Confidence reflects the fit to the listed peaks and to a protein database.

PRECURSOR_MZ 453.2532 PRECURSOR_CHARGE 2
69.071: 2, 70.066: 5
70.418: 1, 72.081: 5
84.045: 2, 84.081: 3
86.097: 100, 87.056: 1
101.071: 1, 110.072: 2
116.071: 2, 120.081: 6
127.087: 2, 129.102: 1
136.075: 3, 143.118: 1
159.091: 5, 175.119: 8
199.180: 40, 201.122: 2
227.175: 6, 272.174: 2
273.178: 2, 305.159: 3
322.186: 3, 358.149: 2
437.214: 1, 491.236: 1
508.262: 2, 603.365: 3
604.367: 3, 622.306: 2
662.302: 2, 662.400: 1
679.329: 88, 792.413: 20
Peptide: IIGNWFR
Posterior probability: 0.99
Lower-ranked matches: -
PTMs: none | Molecular formula: C44H64N12O9 | Precursor mass error: -0.1 ppm | Share of listed intensity explained: 87% | Cleavages seen: 6 of 6 | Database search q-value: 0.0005 | Precursor neutral mass: 904.492 Da
Assignments: 175.119 (y1); 322.186 (y2); 508.262 (y3); 622.306 (y4); 679.329 (y5); 792.413 (y6); 227.175 (b2); 305.159 (y2-17); 491.236 (y3-17); 662.302 (y5-17); 199.180 (a2); 358.149 (int(GNW)); 86.097 (imm. L/I); 87.056 (imm. N); 120.081 (imm. F); 159.091 (imm. W)

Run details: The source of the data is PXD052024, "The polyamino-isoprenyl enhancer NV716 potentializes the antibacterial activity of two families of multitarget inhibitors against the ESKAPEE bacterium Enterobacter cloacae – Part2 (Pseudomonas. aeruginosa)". Sample origin: Pseudomonas aeruginosa BWHPSA046. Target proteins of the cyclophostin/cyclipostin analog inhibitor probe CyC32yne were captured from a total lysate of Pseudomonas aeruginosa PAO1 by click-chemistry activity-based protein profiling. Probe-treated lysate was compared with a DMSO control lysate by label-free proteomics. Conditions of this sample: strain: PAO1; material: total cell lysate; extract: streptavidin enrichment of desthiobiotin-clicked proteins. Proteins were cut into peptides with trypsin. Recorded on Q Exactive Plus. Where isotope peaks gave a fragment's charge, it was converted to its singly charged m/z.